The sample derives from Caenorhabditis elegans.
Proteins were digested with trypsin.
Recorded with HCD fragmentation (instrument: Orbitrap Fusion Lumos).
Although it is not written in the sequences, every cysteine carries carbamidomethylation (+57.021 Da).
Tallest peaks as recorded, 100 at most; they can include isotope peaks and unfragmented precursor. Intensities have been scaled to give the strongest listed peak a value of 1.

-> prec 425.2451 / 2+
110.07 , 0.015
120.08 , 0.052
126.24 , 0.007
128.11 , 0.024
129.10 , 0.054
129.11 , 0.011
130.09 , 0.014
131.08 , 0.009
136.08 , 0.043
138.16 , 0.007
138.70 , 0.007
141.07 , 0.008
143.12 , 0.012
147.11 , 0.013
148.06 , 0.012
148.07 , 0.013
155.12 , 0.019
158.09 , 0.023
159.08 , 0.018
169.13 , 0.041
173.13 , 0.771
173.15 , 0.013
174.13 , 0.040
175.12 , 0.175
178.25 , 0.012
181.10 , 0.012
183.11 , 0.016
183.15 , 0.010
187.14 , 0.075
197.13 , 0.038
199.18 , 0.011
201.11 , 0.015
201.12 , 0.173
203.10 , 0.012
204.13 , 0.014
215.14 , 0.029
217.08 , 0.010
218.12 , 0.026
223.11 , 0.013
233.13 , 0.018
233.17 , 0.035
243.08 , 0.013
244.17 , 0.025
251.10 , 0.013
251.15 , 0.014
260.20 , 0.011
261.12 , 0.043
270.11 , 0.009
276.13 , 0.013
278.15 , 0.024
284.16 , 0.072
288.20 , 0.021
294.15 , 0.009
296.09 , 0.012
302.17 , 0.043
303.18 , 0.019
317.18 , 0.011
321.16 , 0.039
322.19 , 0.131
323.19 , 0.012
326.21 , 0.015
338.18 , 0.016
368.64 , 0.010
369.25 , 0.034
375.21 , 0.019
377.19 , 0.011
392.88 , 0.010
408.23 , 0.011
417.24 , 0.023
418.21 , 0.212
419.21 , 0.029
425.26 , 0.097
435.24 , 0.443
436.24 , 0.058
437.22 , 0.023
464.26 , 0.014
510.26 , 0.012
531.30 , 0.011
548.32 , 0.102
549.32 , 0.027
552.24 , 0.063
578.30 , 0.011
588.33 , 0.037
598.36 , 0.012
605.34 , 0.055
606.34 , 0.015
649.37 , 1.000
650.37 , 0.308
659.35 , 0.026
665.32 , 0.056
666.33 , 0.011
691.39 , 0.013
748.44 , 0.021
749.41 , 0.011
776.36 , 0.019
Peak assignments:
m/z 129.11: imm. R
m/z 136.08: imm. Y
m/z 158.09: y1-NH3
m/z 173.13: a2
m/z 174.13: a2 iso1
m/z 175.12: y1
m/z 183.11: b2-H2O
m/z 187.14: TI-CO internal
m/z 197.13: TI-H2O internal
m/z 201.12: b2
m/z 215.14: TI internal
m/z 233.13: PY-CO internal
m/z 261.12: PY internal
m/z 284.16: b3-H2O
m/z 302.17: b3
m/z 321.16: y2-NH3
m/z 338.18: y2
m/z 418.21: y3-NH3
m/z 419.21: y3-NH3 iso1
m/z 435.24: y3
m/z 436.24: y3 iso1
m/z 531.30: y4-NH3
m/z 548.32: y4
m/z 549.32: y4 iso1
m/z 649.37: y5
m/z 650.37: y5 iso1
m/z 748.44: y6
Best candidate: TVTIPYR
Confidence in the match: high
Calculated monoisotopic mass: 848.4756 Da; Share of listed intensity explained: 72%; Protein match: GMP reductase (gmpr-1, O16294); Location: 293-299; Residues whose order the peaks leave open: none